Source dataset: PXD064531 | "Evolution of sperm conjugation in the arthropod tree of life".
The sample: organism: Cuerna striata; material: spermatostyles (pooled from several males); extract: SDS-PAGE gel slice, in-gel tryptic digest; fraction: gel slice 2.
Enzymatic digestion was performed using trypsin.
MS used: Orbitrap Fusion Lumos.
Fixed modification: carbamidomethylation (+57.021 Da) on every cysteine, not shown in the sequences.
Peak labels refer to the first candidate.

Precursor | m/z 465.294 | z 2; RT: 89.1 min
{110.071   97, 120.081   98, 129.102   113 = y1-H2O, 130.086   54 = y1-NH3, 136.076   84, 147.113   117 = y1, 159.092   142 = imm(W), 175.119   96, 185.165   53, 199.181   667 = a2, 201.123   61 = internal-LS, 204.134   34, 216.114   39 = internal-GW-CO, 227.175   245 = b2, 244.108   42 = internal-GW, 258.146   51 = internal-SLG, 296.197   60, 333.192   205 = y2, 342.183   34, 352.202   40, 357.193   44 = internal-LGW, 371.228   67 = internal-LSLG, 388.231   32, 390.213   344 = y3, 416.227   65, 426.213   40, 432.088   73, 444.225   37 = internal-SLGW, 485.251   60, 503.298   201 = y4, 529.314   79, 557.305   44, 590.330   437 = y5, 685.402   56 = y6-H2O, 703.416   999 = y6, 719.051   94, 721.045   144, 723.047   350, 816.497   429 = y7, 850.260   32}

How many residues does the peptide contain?
8 residues.

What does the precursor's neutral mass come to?
928.573 Da, i.e. (m/z − 1.00728) × 2.

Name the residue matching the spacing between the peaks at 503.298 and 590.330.
Gap of 87.032 observed, consistent with residue mass 87.032 for serine (S).

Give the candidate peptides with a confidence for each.
ILLSLGWK - firm

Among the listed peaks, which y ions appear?
y1, y2, y3, y4, y5, y6 and y7.

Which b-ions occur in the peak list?
b2.

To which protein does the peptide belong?
aralkylamine N-acetyltransferase (g.12878, A0A1B6FHD1, Cuerna arida), residues 245 to 252.

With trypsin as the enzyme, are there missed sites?
It has none.